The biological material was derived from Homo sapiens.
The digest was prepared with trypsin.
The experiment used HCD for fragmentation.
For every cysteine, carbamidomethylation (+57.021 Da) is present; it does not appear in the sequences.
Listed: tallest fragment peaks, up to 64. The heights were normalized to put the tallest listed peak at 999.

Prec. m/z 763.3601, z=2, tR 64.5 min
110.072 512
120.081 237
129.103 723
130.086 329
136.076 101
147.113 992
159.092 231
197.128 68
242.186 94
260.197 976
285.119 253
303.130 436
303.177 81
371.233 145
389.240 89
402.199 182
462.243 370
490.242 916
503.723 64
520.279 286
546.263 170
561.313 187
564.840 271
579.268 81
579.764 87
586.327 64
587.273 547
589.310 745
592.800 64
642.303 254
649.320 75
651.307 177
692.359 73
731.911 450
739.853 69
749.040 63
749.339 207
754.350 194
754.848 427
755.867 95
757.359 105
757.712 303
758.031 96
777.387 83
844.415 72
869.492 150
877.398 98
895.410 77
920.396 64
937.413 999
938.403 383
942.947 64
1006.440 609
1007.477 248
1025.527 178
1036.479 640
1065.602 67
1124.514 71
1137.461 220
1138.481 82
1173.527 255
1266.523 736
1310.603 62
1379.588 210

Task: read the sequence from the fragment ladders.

Precursor (2+) at m/z 763.3601: neutral mass 1524.706 Da.

The y series goes from the C-terminus, and its starting value is water plus a proton (19.018):
y1 147.113: +128.095 = K
y2 260.197: +113.084 = L/I
y3 389.240: +129.043 = E
y4 520.279: +131.039 = M
y5 649.320: +129.041 = E
y6 777.387: +128.067 = Q
y7 937.413: +160.026 = C(+57.02)
y8 1036.479: +99.066 = V
y9 1173.527: +137.048 = H
How far from the last y ion to MH+? 352.19 = a gap that this step does not resolve

From a start of one proton (1.007), the b ions read from the N-terminal end:
b ion 490.242: +489.235 = a gap that this step does not resolve
b ion 589.310: +99.068 = V
b ion 749.339: +160.029 = C(+57.02)
b ion 877.398: +128.059 = Q
b ion 1006.440: +129.042 = E
b ion 1266.523: +260.083 = maybe E + M; order not shown
MH+ minus water minus the last b ion: 241.18 = maybe K + L/I; order not shown

Together the steps give <352.19>HVCQEMELK, with each open stretch written as its mass. Mass does not tell L from I, so L stands for either.

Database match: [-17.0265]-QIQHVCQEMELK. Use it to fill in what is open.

352.19 Da is [-17.0265]-QIQ, whose residues add up to 352.175.
Calculated mass 1524.706 Da; observed 1524.706 Da.

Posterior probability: 99%
Interpreted peaks: imm(H) (110.072), y1-H2O (129.103), y1-NH3 (130.086), y1 (147.113), a2 (197.128), y2-H2O (242.186), y2 (260.197), y3-H2O (371.233), y3 (389.240), a4 (462.243), b4 (490.242), b8++ (503.723), y4 (520.279), a5 (561.313), y9++ (587.273), b5 (589.310), y10-H2O++ (642.303), y5 (649.320), y10++ (651.307), b6 (749.339), prec-H2O++ (754.350), prec-NH3++ (754.848), y6 (777.387), b7 (877.398), y7 (937.413), b8 (1006.440), y8 (1036.479), y9 (1173.527), b10 (1266.523)